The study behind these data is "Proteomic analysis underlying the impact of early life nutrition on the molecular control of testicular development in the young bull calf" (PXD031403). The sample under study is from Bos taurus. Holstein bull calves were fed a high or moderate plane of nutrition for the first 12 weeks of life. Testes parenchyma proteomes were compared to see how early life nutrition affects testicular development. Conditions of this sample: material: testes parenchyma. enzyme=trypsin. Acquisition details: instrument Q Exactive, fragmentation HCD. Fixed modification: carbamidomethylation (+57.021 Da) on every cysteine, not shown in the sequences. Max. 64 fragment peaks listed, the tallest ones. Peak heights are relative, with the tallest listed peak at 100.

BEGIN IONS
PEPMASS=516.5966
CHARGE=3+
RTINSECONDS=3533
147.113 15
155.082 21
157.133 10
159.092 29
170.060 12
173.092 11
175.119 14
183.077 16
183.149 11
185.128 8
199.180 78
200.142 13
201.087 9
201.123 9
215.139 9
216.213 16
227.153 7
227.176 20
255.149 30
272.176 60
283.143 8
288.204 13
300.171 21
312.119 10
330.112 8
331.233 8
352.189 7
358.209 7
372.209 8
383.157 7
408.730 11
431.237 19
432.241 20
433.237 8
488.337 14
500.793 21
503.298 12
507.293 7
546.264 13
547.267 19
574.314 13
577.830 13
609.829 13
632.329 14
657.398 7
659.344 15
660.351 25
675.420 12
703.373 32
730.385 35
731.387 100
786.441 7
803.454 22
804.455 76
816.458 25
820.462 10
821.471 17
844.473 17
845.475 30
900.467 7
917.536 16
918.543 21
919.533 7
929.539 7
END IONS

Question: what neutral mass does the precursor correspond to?
1546.768 Da, obtained as 3 × (m/z − 1.00728).

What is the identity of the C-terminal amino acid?
Lysine, written K.

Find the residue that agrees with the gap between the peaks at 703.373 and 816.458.
A difference of 113.085 is observed; it matches leucine or isoleucine (L/I), residue mass 113.084.

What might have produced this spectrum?
EAEAM(ox)ALLAEAERK (secure, 99%)

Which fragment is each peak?
y6 = 703.373, y7 = 816.458, y9 2+ = 500.793, b2-H2O = 183.077, y1 = 147.113, y5 = 632.329, y10 2+ = 574.314, y11-CH4SO 2+ = 577.830, y11 2+ = 609.829, y4 = 503.298, y7 2+ = 408.730, a2 = 173.092, b3-H2O = 312.119, b2 = 201.087, y8 = 929.539, b4-H2O = 383.157, y6 2+ = 352.189
Likely co-fragmented peptide: WLAIDANAR/2 at m/z 515.28, with y1 = 175.119, b2 = 300.171, y4 = 431.237, y5 = 546.264, y6 = 659.344, y7 = 730.385